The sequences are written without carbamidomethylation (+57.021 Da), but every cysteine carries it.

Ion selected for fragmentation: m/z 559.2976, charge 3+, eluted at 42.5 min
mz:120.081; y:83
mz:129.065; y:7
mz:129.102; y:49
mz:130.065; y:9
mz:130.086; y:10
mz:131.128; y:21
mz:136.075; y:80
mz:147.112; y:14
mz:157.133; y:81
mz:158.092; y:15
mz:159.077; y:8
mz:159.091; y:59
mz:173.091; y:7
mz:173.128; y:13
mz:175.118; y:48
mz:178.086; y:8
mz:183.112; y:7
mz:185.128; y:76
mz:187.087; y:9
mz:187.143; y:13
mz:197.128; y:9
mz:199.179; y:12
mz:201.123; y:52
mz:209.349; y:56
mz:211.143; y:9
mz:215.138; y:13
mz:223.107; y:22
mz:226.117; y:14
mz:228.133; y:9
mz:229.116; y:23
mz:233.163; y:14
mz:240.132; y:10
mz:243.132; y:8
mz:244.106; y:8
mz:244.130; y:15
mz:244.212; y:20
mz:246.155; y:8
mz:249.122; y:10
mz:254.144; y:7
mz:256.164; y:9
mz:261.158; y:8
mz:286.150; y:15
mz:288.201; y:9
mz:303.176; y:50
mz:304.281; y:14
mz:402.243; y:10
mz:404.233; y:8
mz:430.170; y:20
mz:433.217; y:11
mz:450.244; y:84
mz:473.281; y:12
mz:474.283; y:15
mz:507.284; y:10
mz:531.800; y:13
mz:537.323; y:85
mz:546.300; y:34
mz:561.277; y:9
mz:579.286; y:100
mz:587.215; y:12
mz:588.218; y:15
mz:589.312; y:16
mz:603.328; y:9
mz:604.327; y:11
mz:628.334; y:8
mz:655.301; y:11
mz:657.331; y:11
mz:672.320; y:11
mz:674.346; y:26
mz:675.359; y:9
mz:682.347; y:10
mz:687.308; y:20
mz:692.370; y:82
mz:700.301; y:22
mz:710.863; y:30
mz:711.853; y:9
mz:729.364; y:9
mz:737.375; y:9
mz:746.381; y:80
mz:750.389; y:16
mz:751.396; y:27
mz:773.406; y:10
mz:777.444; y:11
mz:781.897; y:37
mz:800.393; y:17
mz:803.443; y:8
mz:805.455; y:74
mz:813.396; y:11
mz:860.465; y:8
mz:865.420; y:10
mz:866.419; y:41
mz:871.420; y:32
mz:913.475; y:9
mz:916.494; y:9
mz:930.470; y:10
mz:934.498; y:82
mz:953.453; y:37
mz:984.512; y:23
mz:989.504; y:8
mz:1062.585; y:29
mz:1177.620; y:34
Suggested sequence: LAAGWDKELLEFGAR
Reliability: very strong, 99%
Calculated mass: 1674.8730 Da
Mass error: -1.2 ppm
Intensity explained: 53%
Backbone bonds with an ion: 14 of 14
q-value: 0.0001
Organism: Toxoplasma gondii
Neutral mass: 1674.871 Da
Marked peaks: 579.286: y(5), 450.244: y(4), 120.081: immonium F, 934.498: y(8), 692.370: y(6), 157.133: a(2), 746.381: y(13)++, 185.128: b(2), 805.455: y(7), 159.091: immonium W, 303.176: y(3), 175.118: y(1), 781.897: y(14)++, 1177.620: y(10), 871.420: b(8), 710.863: y(12)++, 1062.585: y(9), 984.512: b(9), 430.170: internal AGWD, 589.312: y(10)++, 158.092: y(1)-NH3, 286.150: y(3)-NH3, 244.130: internal DK, 215.138: internal EL-CO, 531.800: y(9)++, 433.217: y(4)-NH3, 682.347: y(11)++, 256.164: b(3), 737.375: y(13)-H2O++, 561.277: y(5)-H2O, 916.494: y(8)-H2O, 243.132: internal EL, 246.155: y(2), 244.106: internal GW, 129.065: internal AG

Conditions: The sample material stems from Toxoplasma gondii GT1. Experimental condition: material: tachyzoites. Proteolysis was carried out with trypsin. Recorded on Q Exactive.